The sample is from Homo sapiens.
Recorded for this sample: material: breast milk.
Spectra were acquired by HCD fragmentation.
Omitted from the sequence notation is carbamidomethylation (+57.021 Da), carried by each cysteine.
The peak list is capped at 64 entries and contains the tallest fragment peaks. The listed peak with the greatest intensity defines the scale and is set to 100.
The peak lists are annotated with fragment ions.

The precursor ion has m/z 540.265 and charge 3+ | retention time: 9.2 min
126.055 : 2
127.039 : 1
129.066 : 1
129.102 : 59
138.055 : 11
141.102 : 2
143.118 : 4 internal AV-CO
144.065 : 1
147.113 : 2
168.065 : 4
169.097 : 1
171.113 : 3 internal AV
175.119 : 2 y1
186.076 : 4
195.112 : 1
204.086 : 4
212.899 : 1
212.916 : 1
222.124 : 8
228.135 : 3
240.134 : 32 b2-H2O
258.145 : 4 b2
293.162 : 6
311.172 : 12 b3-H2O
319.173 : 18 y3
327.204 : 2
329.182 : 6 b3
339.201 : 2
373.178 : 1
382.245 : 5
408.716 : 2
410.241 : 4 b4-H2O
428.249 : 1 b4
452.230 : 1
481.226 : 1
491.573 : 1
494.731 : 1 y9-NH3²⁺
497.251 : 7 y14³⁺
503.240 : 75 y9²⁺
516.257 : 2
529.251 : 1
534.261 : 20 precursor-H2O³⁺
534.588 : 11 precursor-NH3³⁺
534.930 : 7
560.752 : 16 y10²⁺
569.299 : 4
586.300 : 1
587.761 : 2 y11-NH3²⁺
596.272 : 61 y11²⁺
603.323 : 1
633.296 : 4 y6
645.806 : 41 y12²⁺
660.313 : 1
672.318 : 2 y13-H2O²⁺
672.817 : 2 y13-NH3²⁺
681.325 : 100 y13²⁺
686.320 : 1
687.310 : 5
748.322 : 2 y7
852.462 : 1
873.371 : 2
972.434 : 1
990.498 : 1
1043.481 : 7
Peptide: EKAVADTRDQADGSR
Assignment confidence: 99%
Calculated mass: 1617.7707 Da
Intensity explained: 72%
Bond coverage: 10 of 14
Organism: Homo sapiens
Neutral mass: 1617.773 Da
Order taken from the database: T7-R8, Q10-D12, G13-S14